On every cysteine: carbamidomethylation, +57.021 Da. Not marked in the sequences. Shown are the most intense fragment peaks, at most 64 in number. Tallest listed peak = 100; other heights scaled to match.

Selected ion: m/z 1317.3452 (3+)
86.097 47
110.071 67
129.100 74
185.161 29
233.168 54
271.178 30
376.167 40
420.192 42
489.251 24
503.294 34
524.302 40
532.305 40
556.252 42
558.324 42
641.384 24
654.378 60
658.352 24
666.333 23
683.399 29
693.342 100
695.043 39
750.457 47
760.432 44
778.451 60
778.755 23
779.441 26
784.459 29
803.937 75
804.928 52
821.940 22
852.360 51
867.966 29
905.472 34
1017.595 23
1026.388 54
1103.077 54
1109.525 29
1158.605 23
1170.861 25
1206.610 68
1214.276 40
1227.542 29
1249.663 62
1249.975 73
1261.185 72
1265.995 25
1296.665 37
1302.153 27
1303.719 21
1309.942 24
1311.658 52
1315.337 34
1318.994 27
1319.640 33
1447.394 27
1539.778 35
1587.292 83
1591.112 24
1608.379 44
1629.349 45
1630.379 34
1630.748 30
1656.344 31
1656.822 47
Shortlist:
- VLVETVHPSMLTDALLLLSCLSQLAHDDGKPMFIW (prob. 60%)
Annotated peaks:
86.097 47 imm(L/I)
110.071 67 imm(H)
129.100 74 none
185.161 29 a2
233.168 54 none
271.178 30 none
376.167 40 internal PMF
420.192 42 none
489.251 24 internal PMFI
503.294 34 none
524.302 40 b5-H2O
532.305 40 none
556.252 42 none
558.324 42 none
641.384 24 b6
654.378 60 none
658.352 24 none
666.333 23 none
683.399 29 none
693.342 100 y5
695.043 39 none
750.457 47 a7
760.432 44 b7-H2O
778.451 60 b7
778.755 23 none
779.441 26 none
784.459 29 none
803.937 75 b15 2+
804.928 52 none
821.940 22 none
852.360 51 none
867.966 29 none
905.472 34 none
1017.595 23 none
1026.388 54 none
1103.077 54 none
1109.525 29 none
1158.605 23 none
1170.861 25 none
1206.610 68 none
1214.276 40 none
1227.542 29 y10-H2O
1249.663 62 none
1249.975 73 none
1261.185 72 b23 2+
1265.995 25 none
1296.665 37 none
1302.153 27 none
1303.719 21 none
1309.942 24 none
1311.658 52 precursor-NH3 3+
1315.337 34 none
1318.994 27 none
1319.640 33 none
1447.394 27 none
1539.778 35 none
1587.292 83 none
1591.112 24 none
1608.379 44 none
1629.349 45 b30 2+
1630.379 34 none
1630.748 30 none
1656.344 31 none
1656.822 47 none

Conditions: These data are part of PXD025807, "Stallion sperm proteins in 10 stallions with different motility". Sample origin: Equus caballus. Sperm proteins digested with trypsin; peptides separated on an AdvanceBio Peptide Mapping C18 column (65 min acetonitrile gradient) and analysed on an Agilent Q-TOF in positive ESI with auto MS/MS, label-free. Sample details: material: spermatozoa; method: reversed-phase UHPLC, positive ESI, Q-TOF, auto MS/MS, label-free. The digestion used trypsin. How were the ions fragmented? By CID.